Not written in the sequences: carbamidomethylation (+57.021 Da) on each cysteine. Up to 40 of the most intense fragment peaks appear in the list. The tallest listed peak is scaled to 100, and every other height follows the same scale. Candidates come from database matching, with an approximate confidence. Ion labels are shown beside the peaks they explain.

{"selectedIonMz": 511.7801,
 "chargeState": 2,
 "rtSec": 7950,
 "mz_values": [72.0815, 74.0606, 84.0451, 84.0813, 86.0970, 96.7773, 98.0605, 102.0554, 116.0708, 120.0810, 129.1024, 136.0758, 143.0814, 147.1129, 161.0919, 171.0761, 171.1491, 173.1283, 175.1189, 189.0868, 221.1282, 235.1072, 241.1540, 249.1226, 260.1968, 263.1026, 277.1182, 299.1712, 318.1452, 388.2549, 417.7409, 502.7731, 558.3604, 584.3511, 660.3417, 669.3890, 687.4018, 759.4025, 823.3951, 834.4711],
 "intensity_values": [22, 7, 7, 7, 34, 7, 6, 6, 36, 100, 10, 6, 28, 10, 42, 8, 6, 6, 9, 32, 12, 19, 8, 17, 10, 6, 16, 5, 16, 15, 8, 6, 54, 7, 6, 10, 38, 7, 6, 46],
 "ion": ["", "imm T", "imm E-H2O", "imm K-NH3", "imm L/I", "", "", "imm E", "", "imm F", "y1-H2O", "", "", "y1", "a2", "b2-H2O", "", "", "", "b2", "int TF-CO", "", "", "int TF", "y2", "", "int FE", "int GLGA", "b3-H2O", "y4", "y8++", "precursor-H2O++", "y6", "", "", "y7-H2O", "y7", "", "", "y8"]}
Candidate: STFEGLGALK
How sure: 0.99
Explained intensity: 74%; Backbone bonds with an ion: 6 of 9; Measured neutral mass: 1021.546 Da; Order not fixed by the main ion series: S1-T2, G5-L6, G7-A8

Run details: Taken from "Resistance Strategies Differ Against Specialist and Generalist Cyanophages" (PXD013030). Recorded for this sample: organism: Synechococcus; treatment: cyanophage infection. Enzymatic digestion was performed using trypsin. Setup: Q Exactive, HCD.